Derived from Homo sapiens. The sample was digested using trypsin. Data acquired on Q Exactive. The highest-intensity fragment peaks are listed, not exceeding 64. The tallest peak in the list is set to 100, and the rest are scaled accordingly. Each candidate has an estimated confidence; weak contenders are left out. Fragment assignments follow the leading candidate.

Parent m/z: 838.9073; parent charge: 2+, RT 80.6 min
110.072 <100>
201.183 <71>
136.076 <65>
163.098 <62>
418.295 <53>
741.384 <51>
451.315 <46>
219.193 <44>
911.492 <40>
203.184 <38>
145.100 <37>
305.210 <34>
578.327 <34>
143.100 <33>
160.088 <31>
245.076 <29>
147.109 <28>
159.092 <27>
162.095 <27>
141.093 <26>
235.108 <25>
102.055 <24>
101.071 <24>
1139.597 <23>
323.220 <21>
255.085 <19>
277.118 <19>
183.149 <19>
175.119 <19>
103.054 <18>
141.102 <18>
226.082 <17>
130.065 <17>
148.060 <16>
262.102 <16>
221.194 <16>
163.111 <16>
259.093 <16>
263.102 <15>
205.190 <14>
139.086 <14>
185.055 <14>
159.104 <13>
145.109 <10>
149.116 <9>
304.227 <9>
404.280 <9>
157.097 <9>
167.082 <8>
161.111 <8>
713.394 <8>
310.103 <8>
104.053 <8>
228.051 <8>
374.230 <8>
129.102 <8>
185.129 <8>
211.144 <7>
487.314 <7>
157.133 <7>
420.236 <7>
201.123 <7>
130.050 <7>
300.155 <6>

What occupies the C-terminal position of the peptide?
That is glutamate (E).

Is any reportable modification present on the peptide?
Yes, it carries an iTRAQ 8-plex tag on the N-terminus and carbamidomethylation on C2.

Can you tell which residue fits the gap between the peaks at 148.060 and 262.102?
The observed gap, 114.042, agrees with the residue mass of asparagine (N), 114.043.

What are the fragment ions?
  148.06 y(1) +E
  262.10 y(2) +N
  418.30 b(1) +(itraq8)-L
  578.33 b(2) +C(cam)
  741.38 b(3) +Y
  911.49 b(5) +VA
  1139.60 b(7) +LD
  130.05 y(1)-18
  245.08 y(2)-17
  713.39 a(3)
  300.16 internal ALD
  102.06 imm E
  136.08 imm Y
  305.21 whole tag

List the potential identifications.
  (itraq8)-LC(cam)YVALDFENE	0.99

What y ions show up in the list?
y1 and y2.

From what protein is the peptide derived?
Actin, alpha skeletal muscle (ACTA1, P68133), residues 218 to 228; it is shared, with other genes numbering 3.

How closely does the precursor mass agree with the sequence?
m/z (calc) = 838.9108; error = -4.2 ppm.

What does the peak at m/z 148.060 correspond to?
m/z 148.060 is due to y(1), that is, the last residue (E), charge 1+.